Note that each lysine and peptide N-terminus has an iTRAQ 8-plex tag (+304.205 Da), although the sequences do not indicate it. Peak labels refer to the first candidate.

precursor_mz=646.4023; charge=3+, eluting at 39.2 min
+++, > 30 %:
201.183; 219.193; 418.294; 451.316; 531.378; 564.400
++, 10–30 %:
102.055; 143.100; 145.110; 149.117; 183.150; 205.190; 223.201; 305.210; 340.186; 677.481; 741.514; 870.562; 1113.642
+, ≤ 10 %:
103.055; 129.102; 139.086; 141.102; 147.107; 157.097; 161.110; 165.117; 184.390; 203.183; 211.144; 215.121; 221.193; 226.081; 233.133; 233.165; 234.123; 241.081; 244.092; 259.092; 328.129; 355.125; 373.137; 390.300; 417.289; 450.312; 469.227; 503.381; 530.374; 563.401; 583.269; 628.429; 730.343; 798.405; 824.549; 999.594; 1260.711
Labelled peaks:
imm E: 102.055
LP-CO internal: 183.150
LP internal: 211.144
EN-H2O internal: 226.081
EE-H2O internal: 241.081
EN internal: 244.092
EE internal: 259.092
whole tag: 305.210
PIE internal: 340.186
a1: 390.300
b1: 418.294
y1: 451.316
PIEE internal: 469.227
a2: 503.381
b2: 531.378
y2: 564.400
PIEEN internal: 583.269
b3: 628.429
y3: 677.481
b4: 741.514
y4: 824.549
b5: 870.562
b6: 999.594
b7: 1113.642
b8: 1260.711
Proposed sequence: LLPIEENFLLK (firm)
Theoretical neutral mass: 1936.1859 Da
Precursor mass error: -0.4 ppm
Matched intensity: 69%
Bonds covered: 10 of 10
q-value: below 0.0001
Source protein: Calbindin 2b (A0A3Q1GA60)
Protein positions: 180-190
Observed mass: 1936.185 Da
Order not fixed by the main ion series: none

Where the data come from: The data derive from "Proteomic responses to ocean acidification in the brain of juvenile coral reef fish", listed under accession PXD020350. Sample origin: Acanthochromis polyacanthus. Recorded for this sample: material: whole brain; time: juvenile, 5 weeks old; extract: protein, tryptic peptides, SCX fractionated; mixed channels: control and elevated CO2 (short-term, long-term, inter-generational) for sensitive and tolerant parental phenotypes. Cleavage enzyme: trypsin. Which instrument? Q Exactive HF.